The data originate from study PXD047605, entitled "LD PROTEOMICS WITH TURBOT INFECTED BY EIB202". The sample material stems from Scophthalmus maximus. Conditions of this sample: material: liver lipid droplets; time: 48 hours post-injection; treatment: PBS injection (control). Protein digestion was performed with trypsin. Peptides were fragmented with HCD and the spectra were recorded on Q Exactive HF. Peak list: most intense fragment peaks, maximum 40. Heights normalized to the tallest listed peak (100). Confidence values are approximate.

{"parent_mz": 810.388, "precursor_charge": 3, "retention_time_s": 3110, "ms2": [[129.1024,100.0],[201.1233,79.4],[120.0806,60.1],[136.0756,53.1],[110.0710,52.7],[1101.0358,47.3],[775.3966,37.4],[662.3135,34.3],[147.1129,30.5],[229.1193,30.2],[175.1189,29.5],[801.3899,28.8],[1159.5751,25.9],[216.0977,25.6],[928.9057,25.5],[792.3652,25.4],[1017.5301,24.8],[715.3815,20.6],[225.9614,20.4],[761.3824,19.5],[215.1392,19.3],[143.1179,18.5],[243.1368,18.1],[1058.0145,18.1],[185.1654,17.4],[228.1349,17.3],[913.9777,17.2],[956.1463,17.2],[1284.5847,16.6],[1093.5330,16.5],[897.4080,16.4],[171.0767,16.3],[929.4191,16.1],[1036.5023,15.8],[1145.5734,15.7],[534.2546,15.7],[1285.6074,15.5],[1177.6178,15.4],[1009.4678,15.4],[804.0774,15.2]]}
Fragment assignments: 201.1233 = a2; 110.0710 = immonium H; 1101.0358 = y19(2+); 775.3966 = y6; 662.3135 = y5; 229.1193 = b2; 175.1189 = y1; 1017.5301 = y8; 1284.5847 = b12; 1145.5734 = y9; 534.2546 = y4
Proposed sequence: DLSSTESHLQDAQELLQEETR
Assignment confidence: probable
Lower-ranked matches: nothing close
Explained intensity: 35%; Backbone bonds with an ion: 7 of 20; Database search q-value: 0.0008; Precursor neutral mass: 2428.142 Da; Order not fixed by the main ion series: D1-L2, S3-A12, E14-L15, E18-T20